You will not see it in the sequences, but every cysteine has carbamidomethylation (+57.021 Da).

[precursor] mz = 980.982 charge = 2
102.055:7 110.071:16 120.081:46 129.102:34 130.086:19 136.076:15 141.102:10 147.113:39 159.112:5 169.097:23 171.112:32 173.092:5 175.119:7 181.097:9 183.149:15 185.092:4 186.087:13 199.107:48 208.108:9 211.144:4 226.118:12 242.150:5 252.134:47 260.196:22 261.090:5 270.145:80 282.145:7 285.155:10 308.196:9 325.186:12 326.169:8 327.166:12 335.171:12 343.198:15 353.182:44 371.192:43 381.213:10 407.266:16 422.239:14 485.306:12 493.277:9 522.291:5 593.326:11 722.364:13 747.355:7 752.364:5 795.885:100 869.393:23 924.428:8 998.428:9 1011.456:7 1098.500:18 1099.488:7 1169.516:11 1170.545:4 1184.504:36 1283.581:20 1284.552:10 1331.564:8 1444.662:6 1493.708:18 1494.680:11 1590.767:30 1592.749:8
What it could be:
  TPATPPINASSSDEADFIK, 99%
Modified residues: none
Formula: C85H133N21O32
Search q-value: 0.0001
Protein match: Uncharacterized protein (NCU06588, Q7S8M6)
Protein's organism: Neurospora crassa
Observed mass: 1959.949 Da
Order taken from the database: T1-P2, P6-I7, S12-D13
Peak labels:
| m/z | ion |
|---|---|
| 102.055 | E immonium |
| 120.081 | F immonium |
| 129.102 | y1-H2O |
| 130.086 | y1-NH3 |
| 141.102 | int PA-CO |
| 147.113 | y1 |
| 169.097 | int PA |
| 171.112 | a2 |
| 173.092 | int AT |
| 181.097 | b2-H2O |
| 183.149 | int PI-CO |
| 186.087 | int NA |
| 199.107 | b2 |
| 211.144 | int PI |
| 242.150 | a3 |
| 252.134 | b3-H2O |
| 260.196 | y2 |
| 270.145 | b3 |
| 308.196 | int PPI |
| 325.186 | int PIN |
| 343.198 | a4 |
| 353.182 | b4-H2O |
| 371.192 | b4 |
| 407.266 | y3 |
| 422.239 | int PPIN |
| 493.277 | int PPINA |
| 522.291 | y4 |
| 593.326 | y5 |
| 722.364 | y6 |
| 747.355 | y14++ |
| 795.885 | y15++ |
| 924.428 | y8 |
| 1011.456 | y9 |
| 1098.500 | y10 |
| 1169.516 | y11 |
| 1283.581 | y12 |
| 1493.708 | y14 |
| 1590.767 | y15 |

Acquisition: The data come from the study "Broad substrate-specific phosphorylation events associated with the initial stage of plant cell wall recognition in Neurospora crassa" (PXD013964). The sample was sourced from Neurospora crassa. Sample conditions: strain: FGSC 2489; genotype: wild type; medium: Vogel's salts, pre-grown on 2% sucrose; treatment: glucomannodextrins; dose: 2 mM; time: 2 minute. Digestion protease: trypsin. MS used: Q Exactive.